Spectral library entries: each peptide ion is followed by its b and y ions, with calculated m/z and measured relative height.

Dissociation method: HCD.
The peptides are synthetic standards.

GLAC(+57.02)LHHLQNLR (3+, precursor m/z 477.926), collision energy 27
171.113 = 15.0 b2
175.119 = 1.0 y1
242.150 = 2.0 b3
390.727 = 4.0 y6(2+)
402.246 = 2.0 y3
459.257 = 15.0 y7(2+)
515.799 = 8.0 y8(2+)
530.305 = 5.0 y4
595.814 = 27.0 y9(2+)
631.333 = 100.0 y10(2+)
643.389 = 6.0 y5
780.448 = 8.0 y6
917.506 = 2.0 y7

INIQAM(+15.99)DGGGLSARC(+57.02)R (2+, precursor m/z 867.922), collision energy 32
175.119 = 7.0 y1
228.134 = 32.0 b2
335.150 = 3.0 y2
341.218 = 11.0 b3
438.727 = 1.0 y8(2+)
467.238 = 100.0 y9(2+)
469.277 = 6.0 b4
524.751 = 8.0 y10(2+)
540.314 = 5.0 b5
562.288 = 2.0 y4
649.320 = 2.0 y5
754.359 = 2.0 y14(2+)
802.376 = 7.0 b7
933.468 = 36.0 y9
1048.495 = 3.0 y10

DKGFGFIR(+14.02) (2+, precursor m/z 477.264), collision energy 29
189.135 = 5.0 y1
244.129 = 9.0 b2
301.151 = 4.0 b3
302.219 = 2.0 y2
419.750 = 19.0 y7(2+)
448.219 = 2.0 b4
449.287 = 2.0 y3
506.309 = 22.0 y4
653.377 = 17.0 y5
710.398 = 100.0 y6

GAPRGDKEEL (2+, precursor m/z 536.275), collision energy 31
129.066 = 19.0 b2
132.102 = 13.0 y1
261.145 = 6.0 y2
382.220 = 6.0 b4
406.206 = 50.0 b8(2+)
470.728 = 100.0 b9(2+)
472.246 = 38.0 y8(2+)
507.764 = 4.0 y9(2+)
554.268 = 21.0 b6
682.363 = 39.0 b7
811.406 = 39.0 b8
943.484 = 9.0 y8

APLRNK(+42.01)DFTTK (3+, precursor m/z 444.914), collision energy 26
147.113 = 6.1 y1
169.097 = 6.1 b2
248.160 = 6.1 y2
349.208 = 4.1 y3
419.233 = 2.0 b7(2+)
496.277 = 12.2 y4
526.280 = 16.3 y8(2+)
582.822 = 93.9 y9(2+)
611.304 = 6.1 y5
631.349 = 100.0 y10(2+)

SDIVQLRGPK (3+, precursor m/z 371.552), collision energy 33
147.113 = 48.0 y1
203.066 = 19.0 b2
244.166 = 34.0 y2
301.187 = 12.0 y3
316.150 = 4.0 b3
349.719 = 16.0 y6(2+)
399.253 = 37.0 y7(2+)
455.795 = 13.0 y8(2+)
457.288 = 15.0 y4
570.372 = 56.0 y5
698.431 = 100.0 y6
797.499 = 58.0 y7

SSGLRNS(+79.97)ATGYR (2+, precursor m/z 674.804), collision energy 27
175.119 = 47.0 y1
232.093 = 5.0 b3
338.182 = 19.0 y2
395.204 = 51.0 y3
496.251 = 37.0 y4
501.278 = 29.0 b5
502.719 = 7.0 y8(2+)
559.261 = 6.0 y9(2+)
567.289 = 100.0 y5
587.772 = 48.0 y10(2+)
615.321 = 11.0 b6
631.288 = 8.0 y11(2+)
734.287 = 16.0 y6
782.319 = 22.0 b7
848.330 = 13.0 y7
954.404 = 11.0 b9
1011.426 = 7.0 b10
1174.489 = 28.0 b11

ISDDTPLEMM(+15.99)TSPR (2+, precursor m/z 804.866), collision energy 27
175.119 = 3.0 y1
201.123 = 10.0 b2
272.172 = 8.0 y2
316.150 = 4.0 b3
359.204 = 6.0 y3
431.177 = 10.0 b4
460.251 = 5.0 y4
532.225 = 22.0 b5
539.257 = 33.0 y9(2+)
589.781 = 8.0 y10(2+)
607.287 = 7.0 y5
629.278 = 1.0 b6
738.327 = 18.0 y6
742.362 = 3.0 b7
748.324 = 3.0 y13(2+)
867.370 = 17.0 y7
871.404 = 2.0 b8
980.454 = 8.0 y8
1002.445 = 2.0 b9
1077.507 = 100.0 y9
1149.480 = 3.0 b10
1178.554 = 8.0 y10
1293.581 = 5.0 y11
1408.608 = 6.0 y12
1495.640 = 5.0 y13

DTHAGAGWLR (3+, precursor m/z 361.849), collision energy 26
144.605 = 2.0 y2(2+)
175.119 = 26.0 y1
237.645 = 9.0 y3(2+)
241.603 = 1.0 b5(2+)
266.156 = 5.0 y4(2+)
277.122 = 1.0 b6(2+)
288.203 = 100.0 y2
354.141 = 9.0 b3
425.178 = 9.0 b4
434.233 = 6.0 y8(2+)
474.282 = 37.0 y3
482.199 = 25.0 b5
484.757 = 2.0 y9(2+)
531.304 = 42.0 y4
553.237 = 15.0 b6
602.341 = 3.0 y5
610.258 = 23.0 b7
659.362 = 4.0 y6
730.399 = 4.0 y7